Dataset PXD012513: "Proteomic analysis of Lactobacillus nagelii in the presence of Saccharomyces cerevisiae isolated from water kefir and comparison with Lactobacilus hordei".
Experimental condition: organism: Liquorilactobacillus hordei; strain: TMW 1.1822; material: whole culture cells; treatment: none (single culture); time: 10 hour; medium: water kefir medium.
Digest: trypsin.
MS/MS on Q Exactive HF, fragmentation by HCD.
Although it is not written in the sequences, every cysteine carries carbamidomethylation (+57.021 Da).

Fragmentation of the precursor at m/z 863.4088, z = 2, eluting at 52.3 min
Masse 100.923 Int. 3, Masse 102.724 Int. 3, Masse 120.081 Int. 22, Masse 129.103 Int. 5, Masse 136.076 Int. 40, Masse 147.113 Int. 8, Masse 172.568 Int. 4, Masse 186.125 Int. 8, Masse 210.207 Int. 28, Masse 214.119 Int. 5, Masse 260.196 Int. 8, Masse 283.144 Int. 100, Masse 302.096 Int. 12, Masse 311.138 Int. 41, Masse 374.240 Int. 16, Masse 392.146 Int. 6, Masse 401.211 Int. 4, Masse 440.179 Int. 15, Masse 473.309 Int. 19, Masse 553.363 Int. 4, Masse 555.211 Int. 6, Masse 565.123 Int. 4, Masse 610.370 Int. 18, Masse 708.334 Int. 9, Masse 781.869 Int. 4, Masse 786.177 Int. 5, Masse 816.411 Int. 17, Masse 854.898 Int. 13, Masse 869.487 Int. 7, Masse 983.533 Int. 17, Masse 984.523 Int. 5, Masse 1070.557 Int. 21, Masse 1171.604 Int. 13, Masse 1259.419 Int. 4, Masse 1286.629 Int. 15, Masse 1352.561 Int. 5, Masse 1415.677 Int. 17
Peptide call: YFEDTSNSTAHVNLK
Confidence in the match: 99%
PTMs: none; Elemental formula: C75H112N20O27; Error: +1.4 ppm; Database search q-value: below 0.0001; Neutral mass: 1724.803 Da; Residues whose order the peaks leave open: S8-A10
Peak labels:
Masse 100.923 Int. 3 unknown, Masse 102.724 Int. 3 unknown, Masse 120.081 Int. 22 F immonium, Masse 129.103 Int. 5 y1-H2O, Masse 136.076 Int. 40 Y immonium, Masse 147.113 Int. 8 y1, Masse 172.568 Int. 4 unknown, Masse 186.125 Int. 8 internal VN-CO, Masse 210.207 Int. 28 unknown, Masse 214.119 Int. 5 internal VN, Masse 260.196 Int. 8 y2, Masse 283.144 Int. 100 a2, Masse 302.096 Int. 12 unknown, Masse 311.138 Int. 41 b2, Masse 374.240 Int. 16 y3, Masse 392.146 Int. 6 internal FED, Masse 401.211 Int. 4 unknown, Masse 440.179 Int. 15 b3, Masse 473.309 Int. 19 y4, Masse 553.363 Int. 4 unknown, Masse 555.211 Int. 6 b4, Masse 565.123 Int. 4 unknown, Masse 610.370 Int. 18 y5, Masse 708.334 Int. 9 y13^2+, Masse 781.869 Int. 4 y14^2+, Masse 786.177 Int. 5 unknown, Masse 816.411 Int. 17 unknown, Masse 854.898 Int. 13 p-NH3^2+, Masse 869.487 Int. 7 y8, Masse 983.533 Int. 17 y9, Masse 984.523 Int. 5 unknown, Masse 1070.557 Int. 21 y10, Masse 1171.604 Int. 13 y11, Masse 1259.419 Int. 4 unknown, Masse 1286.629 Int. 15 y12, Masse 1352.561 Int. 5 b12, Masse 1415.677 Int. 17 y13